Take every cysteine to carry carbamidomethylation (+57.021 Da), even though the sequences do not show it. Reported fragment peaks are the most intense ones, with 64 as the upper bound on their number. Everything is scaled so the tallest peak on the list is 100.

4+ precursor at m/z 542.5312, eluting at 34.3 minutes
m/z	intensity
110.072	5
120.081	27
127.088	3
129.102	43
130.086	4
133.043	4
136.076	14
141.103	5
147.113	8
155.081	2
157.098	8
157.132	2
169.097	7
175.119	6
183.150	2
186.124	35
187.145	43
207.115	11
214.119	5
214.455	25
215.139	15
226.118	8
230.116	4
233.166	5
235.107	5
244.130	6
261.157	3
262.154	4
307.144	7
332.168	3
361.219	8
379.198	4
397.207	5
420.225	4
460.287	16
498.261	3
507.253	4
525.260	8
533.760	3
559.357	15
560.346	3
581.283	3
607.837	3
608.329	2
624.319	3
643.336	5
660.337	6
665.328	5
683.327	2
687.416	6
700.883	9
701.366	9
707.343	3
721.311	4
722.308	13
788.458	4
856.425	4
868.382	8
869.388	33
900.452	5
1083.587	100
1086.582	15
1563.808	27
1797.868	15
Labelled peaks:
147.11 y1 +K
1086.58 y9
607.84 y10^2 +K
700.88 y12^2 +AD
1563.81 y13 +Y
214.12 b2 +NV
129.10 y1-H2O
130.09 y1-NH3
643.34 y5-NH3
581.28 b11-NH3^2
186.12 a2
226.12 int GVS-H2O
244.13 int GVS
120.08 F immonium
136.08 Y immonium
Putative peptide: NVGVSFYADKPEVTQEQKK
Certainty: fairly high
Modified residues: none | Mass error: -0.0 ppm | Explained intensity: 31% | Backbone bonds with an ion: 6 of 18 | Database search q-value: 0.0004 | Measured neutral mass: 2166.096 Da

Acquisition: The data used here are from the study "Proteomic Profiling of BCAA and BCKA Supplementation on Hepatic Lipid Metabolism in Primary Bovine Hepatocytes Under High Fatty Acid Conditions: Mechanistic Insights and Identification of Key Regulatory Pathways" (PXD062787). Sample origin: Bos taurus. Conditions of this sample: material: primary hepatocytes; treatment: BCAA supplementation (33% extra valine, leucine, isoleucine); medium: serum-free medium mimicking early postpartum plasma with 1 mM fatty acids; time: 72 h. Digestion enzyme: trypsin. Recorded on Q Exactive.